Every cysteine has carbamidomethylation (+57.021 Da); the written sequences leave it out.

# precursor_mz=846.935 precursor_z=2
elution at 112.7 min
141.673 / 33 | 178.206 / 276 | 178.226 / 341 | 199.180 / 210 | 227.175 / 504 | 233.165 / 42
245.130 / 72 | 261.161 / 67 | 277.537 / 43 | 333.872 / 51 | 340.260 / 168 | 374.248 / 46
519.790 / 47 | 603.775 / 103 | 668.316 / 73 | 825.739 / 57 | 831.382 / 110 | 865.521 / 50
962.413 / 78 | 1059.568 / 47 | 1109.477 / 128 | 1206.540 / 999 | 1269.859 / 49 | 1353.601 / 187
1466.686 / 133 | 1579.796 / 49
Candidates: {"ILLFPFMYWSYGR": 0.99}
PTMs: none
Formula: C86H117N17O17S
Theoretical neutral mass: 1691.8534 Da
Backbone bonds with an ion: 8 of 12
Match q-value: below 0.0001
Protein match: TLC domain-containing protein 3A (TLCD3A, Q8TBR7)
Location: 193-205
Measured neutral mass: 1691.855 Da
Residues whose order the peaks leave open: W9-R13
Annotated peaks:
1206.540	y9
227.175	b2
199.180	a2
1353.601	y10
340.260	b3
1466.686	y11
1109.477	y8
831.382	y6
603.775	y9++
962.413	y7
668.316	y5
245.130	int FP
261.161	int LF
1579.796	y12
233.165	int LF-CO

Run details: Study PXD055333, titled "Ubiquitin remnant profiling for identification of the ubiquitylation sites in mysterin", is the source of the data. The sample was obtained from Homo sapiens. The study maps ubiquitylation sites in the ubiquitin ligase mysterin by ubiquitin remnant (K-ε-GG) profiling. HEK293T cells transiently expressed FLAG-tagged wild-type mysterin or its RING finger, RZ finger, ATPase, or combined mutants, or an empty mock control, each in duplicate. Experimental condition: strain: HEK293T; material: cells; genotype: mysterin RING finger and RZ finger mutant (H4014N/H4509A) overexpression; extract: K-ε-GG ubiquitin remnant peptide enrichment. The proteins underwent trypsin digestion. Tandem mass spectra were obtained on Orbitrap Fusion Lumos by means of HCD fragmentation.